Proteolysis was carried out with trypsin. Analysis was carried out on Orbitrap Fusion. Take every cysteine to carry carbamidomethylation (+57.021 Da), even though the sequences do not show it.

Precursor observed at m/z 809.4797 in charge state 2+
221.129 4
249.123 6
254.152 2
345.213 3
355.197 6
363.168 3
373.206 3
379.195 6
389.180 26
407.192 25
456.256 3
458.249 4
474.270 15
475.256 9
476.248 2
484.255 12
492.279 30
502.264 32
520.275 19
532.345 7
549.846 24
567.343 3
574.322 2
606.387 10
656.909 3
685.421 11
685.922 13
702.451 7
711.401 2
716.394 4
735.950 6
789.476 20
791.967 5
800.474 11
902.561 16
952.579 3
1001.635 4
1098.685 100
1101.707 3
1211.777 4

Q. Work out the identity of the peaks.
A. y5+ 532.345, y7+ +GI 702.451, y8+ +S 789.476, y9+ +L 902.561, y10+ +V 1001.635, y11+ +P 1098.685, y11++ 549.846, y12+ +L 1211.777, y12++ 606.387, y13++ +T 656.909, y14++ +G 685.421, y15++ +T 735.950, b2+ +FT 249.123, b4+ +GT 407.192, b5+ +L 520.275, b7+ +PV 716.394, b4-H2O+ 389.180, b5-H2O+ 502.264, a2+ 221.129, a4+ 379.195, a5+ 492.279, precursor-H2O++ 800.474, internal-TGTL 373.206, y14++ isotope 685.922

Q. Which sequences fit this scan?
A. FTGTLPVLSGISGLKK
Conf.: confident, 99%